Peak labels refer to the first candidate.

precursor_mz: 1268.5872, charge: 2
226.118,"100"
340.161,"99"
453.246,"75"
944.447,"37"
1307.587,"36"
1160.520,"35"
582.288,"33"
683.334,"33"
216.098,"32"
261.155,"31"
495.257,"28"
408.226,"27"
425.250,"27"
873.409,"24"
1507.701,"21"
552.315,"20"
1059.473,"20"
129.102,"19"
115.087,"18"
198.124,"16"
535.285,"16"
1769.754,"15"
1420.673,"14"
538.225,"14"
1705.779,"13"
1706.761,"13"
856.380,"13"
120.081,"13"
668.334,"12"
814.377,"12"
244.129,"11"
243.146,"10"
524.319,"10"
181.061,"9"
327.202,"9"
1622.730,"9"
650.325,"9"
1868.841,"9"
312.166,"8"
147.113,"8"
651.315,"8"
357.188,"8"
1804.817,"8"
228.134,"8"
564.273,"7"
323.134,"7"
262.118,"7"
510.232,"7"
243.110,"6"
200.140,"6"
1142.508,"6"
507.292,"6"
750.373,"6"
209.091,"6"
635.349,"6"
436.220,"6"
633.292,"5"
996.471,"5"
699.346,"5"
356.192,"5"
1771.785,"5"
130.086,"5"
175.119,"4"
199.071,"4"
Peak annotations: 147.113 (y(1)+ +K), 261.155 (y(2)+ +N), 408.226 (y(3)+ +F), 495.257 (y(4)+ +S), 582.288 (y(5)+ +S), 683.334 (y(6)+ +T), 873.409 (y(7)+ +W(+3.99)), 944.447 (y(8)+ +A), 1059.473 (y(9)+ +D), 1160.520 (y(10)+ +T), 1307.587 (y(11)+ +F), 1420.673 (y(12)+ +L), 1507.701 (y(13)+ +S), 1622.730 (y(14)+ +D), 1769.754 (y(15)+ +M(+15.99)), 1868.841 (y(16)+ +V), 216.098 (b(2)+ +SQ), 668.334 (b(6)+), 129.102 (y(1)-H2O+), 130.086 (y(1)-NH3+), 243.146 (y(2)-H2O+), 244.129 (y(2)-NH3+), 564.273 (y(5)-H2O+), 856.380 (y(7)-NH3+), 1142.508 (y(10)-H2O+), 1705.779 (y(15)-CH4SO+), 199.071 (b(2)-NH3+), 538.225 (b(5)-NH3+), 650.325 (b(6)-H2O+), 651.315 (b(6)-NH3+), 750.373 (b(7)-NH3+), 198.124 (int. QP-CO), 200.140 (int. NL-CO), 226.118 (int. QP), 228.134 (int. NL), 243.110 (int. QN), 262.118 (int. AW(+3.99)), 327.202 (int. NLV), 340.161 (int. PQN), 356.192 (int. QNL), 453.246 (int. PQNL), 552.315 (int. PQNLV), 699.346 (int. PQNLVM(+15.99)), 120.081 (immonium F)
Best match: SQPQNLVM(+15.99)DSLFTDAW(+3.99)TSSFNK [0.90]
Modified residues: oxidation on M8 and oxidation to kynurenine on W16; Elemental formula: C110H166N28O39S; Calculated mass: 2535.1588 Da; Precursor mass error: +0.4 ppm; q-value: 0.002; Neutral mass: 2535.160 Da

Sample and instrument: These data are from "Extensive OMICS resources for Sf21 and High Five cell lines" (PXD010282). The study's record names Spodoptera frugiperda and Trichoplusia ni. The peptides result from digestion with trypsin. Multiply charged fragments may be listed at their singly charged m/z, since the data were charge-deconvoluted.